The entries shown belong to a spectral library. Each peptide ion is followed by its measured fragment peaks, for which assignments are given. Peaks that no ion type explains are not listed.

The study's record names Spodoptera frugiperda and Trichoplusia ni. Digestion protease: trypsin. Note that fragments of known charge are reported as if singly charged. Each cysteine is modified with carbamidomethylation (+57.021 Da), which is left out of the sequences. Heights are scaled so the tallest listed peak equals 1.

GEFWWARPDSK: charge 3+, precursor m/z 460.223
[120.081, 0.35] "F immonium"; [129.102, 0.08] "y1-18"; [130.086, 0.02] "y1-17"; [147.113, 0.06] "y1"; [159.076, 0.36] "a2"
[159.092, 0.31] "W immonium"; [175.087, 0.25] "y3(2+)"; [187.071, 0.16] "b2"; [213.087, 0.06] "internal PD"; [216.136, 0.04] "y2-18"
[234.145, 0.31] "y2"; [306.160, 0.23] "internal FW-28"; [334.156, 0.14] "internal FW"; [337.187, 0.02] "y6(2+)"; [440.226, 0.07] "internal ARPD"
[446.226, 0.07] "y4"; [514.756, 0.06] "y8-17(2+)"; [602.328, 0.02] "y5"; [655.354, 0.02] "y6-18"; [673.364, 0.33] "y6"
[841.429, 0.05] "y7-18"; [859.443, 1.00] "y7"; [1045.523, 0.13] "y8"; [1192.601, 0.15] "y9"
Match confidence: 99%

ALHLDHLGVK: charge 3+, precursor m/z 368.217
[110.072, 0.86] "H immonium"; [129.102, 1.00] "y1-18"; [130.086, 0.61] "y1-17"; [147.113, 0.95] "y1"; [157.134, 0.51] "a2"
[185.128, 0.09] "b2"; [303.203, 0.17] "y3"; [322.187, 0.11] "b3"; [366.177, 0.21] "internal HLD"; [416.288, 0.11] "y4"
[503.235, 0.23] "internal HLDH"; [553.345, 0.09] "y5"; [659.363, 0.09] "a6"; [668.372, 0.07] "y6"; [687.356, 0.10] "b6"
[781.457, 0.07] "y7"; [918.515, 0.08] "y8"
Match confidence: 99%

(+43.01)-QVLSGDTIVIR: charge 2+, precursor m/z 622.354
[144.077, 0.10] "a1"; [172.072, 0.58] "b1"; [175.119, 0.08] "y1"; [254.114, 0.05] "b2-17"; [271.140, 0.46] "b2"
[288.202, 0.03] "y2"; [384.225, 0.05] "b3"; [387.272, 0.03] "y3"; [471.255, 0.01] "b4"; [500.359, 0.01] "y4"
[601.405, 0.15] "y5"; [716.433, 0.05] "y6"; [773.454, 0.37] "y7"; [842.471, 0.02] "y8-18"; [860.485, 1.00] "y8"
[973.570, 0.67] "y9"; [1072.639, 0.42] "y10"
Match confidence: 85%

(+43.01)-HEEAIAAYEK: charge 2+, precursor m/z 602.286
[129.102, 0.69] "y1-18"; [130.086, 0.28] "y1-17"; [136.076, 0.69] "Y immonium"; [147.113, 1.00] "y1"; [153.077, 0.65] "a1"
[181.072, 0.88] "b1"; [258.146, 0.78] "y2-18"; [276.156, 0.51] "y2"; [310.112, 0.14] "b2"; [435.187, 0.15] "internal AAYE"
[439.156, 0.17] "b3"; [439.219, 0.65] "y3"; [510.188, 0.19] "b4"; [510.260, 0.41] "y4"; [593.778, 0.65] "p-17(2+)"
[623.276, 0.18] "b5"; [694.365, 0.54] "y6"; [765.409, 0.74] "y7"; [894.460, 0.70] "y8"; [1023.500, 0.97] "y9"
Match confidence: 90%

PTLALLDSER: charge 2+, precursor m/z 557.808
[157.134, 0.21] "internal LA-28"; [158.092, 0.10] "y1-17"; [171.113, 0.89] "a2"; [175.119, 0.73] "y1"; [181.097, 0.74] "b2-18"
[185.129, 0.29] "internal LA"; [187.144, 0.26] "internal TL-28"; [197.129, 0.17] "internal TL-18"; [199.108, 0.60] "b2"; [215.139, 0.17] "internal TL"
[294.182, 0.31] "b3-18"; [312.191, 0.21] "b3"; [383.230, 0.19] "b4"; [391.194, 0.70] "y3"; [506.220, 0.23] "y4"
[619.305, 0.43] "y5"; [732.388, 0.57] "y6"; [803.424, 1.00] "y7"; [916.510, 0.90] "y8"; [1017.558, 0.63] "y9"
Match confidence: 99%